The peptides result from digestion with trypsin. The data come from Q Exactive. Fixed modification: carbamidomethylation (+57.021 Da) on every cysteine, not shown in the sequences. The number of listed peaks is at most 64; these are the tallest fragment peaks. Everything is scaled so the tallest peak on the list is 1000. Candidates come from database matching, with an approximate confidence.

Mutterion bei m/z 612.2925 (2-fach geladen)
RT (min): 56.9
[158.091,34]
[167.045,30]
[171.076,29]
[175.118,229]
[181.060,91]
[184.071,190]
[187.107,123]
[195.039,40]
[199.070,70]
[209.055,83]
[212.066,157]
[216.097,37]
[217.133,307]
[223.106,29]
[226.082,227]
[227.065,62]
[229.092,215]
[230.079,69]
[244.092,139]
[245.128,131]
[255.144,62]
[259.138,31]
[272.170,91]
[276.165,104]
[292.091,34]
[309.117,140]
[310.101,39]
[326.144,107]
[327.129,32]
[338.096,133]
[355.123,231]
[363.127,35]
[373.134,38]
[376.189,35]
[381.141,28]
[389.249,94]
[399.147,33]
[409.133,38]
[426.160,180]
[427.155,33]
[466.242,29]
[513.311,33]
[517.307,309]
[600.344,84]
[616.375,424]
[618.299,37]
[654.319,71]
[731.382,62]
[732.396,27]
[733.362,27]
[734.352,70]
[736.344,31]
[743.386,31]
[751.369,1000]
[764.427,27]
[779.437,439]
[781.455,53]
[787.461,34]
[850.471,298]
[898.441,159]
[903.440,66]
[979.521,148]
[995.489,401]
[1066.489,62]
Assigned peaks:
175.118  y(1)
466.242  y(3)
654.319  y(5)
751.369  y(6)
376.189  y(6)++
898.441  y(7)
995.489  y(8)
229.092  b(2)
326.144  b(3)
158.091  y(1)-NH3
733.362  y(6)-H2O
212.066  b(2)-NH3
309.117  b(3)-NH3
Interpretation: NNPFPSTYQR - high, 99%
PTMs: none
Formula: C54H78N16O17
Calculated monoisotopic mass: 1222.5731 Da
Precursor mass error: -2.2 ppm
Share of listed intensity explained: 34%
Bond coverage: 6 of 9
Precursor neutral mass: 1222.570 Da
Residues whose order the peaks leave open: S6-T7, Y8-Q9